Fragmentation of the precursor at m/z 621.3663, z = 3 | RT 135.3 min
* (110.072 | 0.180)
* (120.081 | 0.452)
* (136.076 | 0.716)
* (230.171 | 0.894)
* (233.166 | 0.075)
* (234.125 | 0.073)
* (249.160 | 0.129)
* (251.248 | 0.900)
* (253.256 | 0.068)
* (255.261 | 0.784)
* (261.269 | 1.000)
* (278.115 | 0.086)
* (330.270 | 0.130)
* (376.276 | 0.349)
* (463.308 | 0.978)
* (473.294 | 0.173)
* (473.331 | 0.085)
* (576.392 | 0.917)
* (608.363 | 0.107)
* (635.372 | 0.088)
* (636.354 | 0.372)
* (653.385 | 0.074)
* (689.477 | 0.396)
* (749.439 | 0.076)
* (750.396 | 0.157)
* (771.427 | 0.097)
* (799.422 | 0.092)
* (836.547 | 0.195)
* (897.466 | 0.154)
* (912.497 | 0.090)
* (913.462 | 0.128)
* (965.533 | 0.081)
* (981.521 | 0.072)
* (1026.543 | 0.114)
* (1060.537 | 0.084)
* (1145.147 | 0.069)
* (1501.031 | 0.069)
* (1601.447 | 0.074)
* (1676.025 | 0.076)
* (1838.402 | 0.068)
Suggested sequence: IYDK[+229.1629]YNFLISK[+229.1629]
Probability correct: 99%
PTMs: a TMT 6/10/11-plex tag on K4 and a TMT 6/10/11-plex tag on K11 | Elemental formula: C84[13C]8H142N16[15N]2O22 | Intensity explained: 59% | Backbone bonds with an ion: 7 of 10 | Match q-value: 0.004 | Source protein: Dynein heavy chain, axonemal (MGAL_10B002920, A0A8B6BVQ6) | Precursor neutral mass: 1861.077 Da | Order not shown by the fragments: I1-K4
Ion assignments: 463.308 = y2; 576.392 = y3; 230.171 = cleaved tag; 136.076 = immonium Y; 120.081 = immonium F; 689.477 = y4; 636.354 = internal YDK[+229.1629]; 376.276 = y1; 836.547 = y5; 473.294 = internal DK[+229.1629]; 750.396 = internal DK[+229.1629]YN; 249.160 = a2; 1026.543 = b6; 799.422 = internal YDK[+229.1629]Y; 912.497 = b5; 635.372 = internal K[+229.1629]YN; 278.115 = internal YN; 749.439 = b4

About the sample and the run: Source species: Mytilus galloprovincialis. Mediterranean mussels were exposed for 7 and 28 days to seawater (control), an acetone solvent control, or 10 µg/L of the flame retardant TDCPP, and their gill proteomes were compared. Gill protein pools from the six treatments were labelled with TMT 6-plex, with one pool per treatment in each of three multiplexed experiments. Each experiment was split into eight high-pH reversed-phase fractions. Sample conditions: run type: fraction series; material: gills; mixed conditions: control, solvent control (acetone) and TDCPP 10 µg/L at 7 and 28 days; extract: high pH reversed-phase peptide fraction; fraction: fraction 7. Enzyme used for proteolysis: trypsin. The experiment used LTQ Orbitrap Elite as its mass spectrometer.